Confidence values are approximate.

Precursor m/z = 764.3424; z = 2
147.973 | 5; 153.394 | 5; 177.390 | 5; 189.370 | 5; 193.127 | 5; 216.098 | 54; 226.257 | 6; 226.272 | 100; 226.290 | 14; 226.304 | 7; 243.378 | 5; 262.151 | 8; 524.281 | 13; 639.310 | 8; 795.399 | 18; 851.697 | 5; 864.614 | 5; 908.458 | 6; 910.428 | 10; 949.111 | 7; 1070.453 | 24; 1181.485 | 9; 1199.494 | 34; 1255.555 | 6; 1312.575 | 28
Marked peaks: 216.10 [b2+] | 262.15 [y2+] | 524.28 [y4+] | 639.31 [y5+] | 795.40 [y7+] | 910.43 [y8+] | 1070.45 [y9+] | 1181.49 [y10-H2O+] | 1199.49 [y10+] | 1312.58 [y11+]
Possible peptides:
* SQIEC(+57.02)DGVDYVSR	0.99
Elemental formula: C62H98N18O25S | Theoretical neutral mass: 1526.6671 Da | Precursor error: +2.0 ppm | Backbone bonds with an ion: 8 of 12 | From protein: ubiquitinyl hydrolase 1 (CHLRE_14g629300v5, A0A2K3CYM2) | Measured neutral mass: 1526.670 Da | Residues whose order the peaks leave open: S1-Q2, G7-V8, Y10-V11, S12-R13

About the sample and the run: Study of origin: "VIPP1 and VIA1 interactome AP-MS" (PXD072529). Species in the dataset: Synechocystis sp. PCC 6803 and Chlamydomonas reinhardtii. Sample details: extract: co-immunoprecipitation eluate, in-gel trypsin digest. The protease here was trypsin. Fragmentation type: HCD.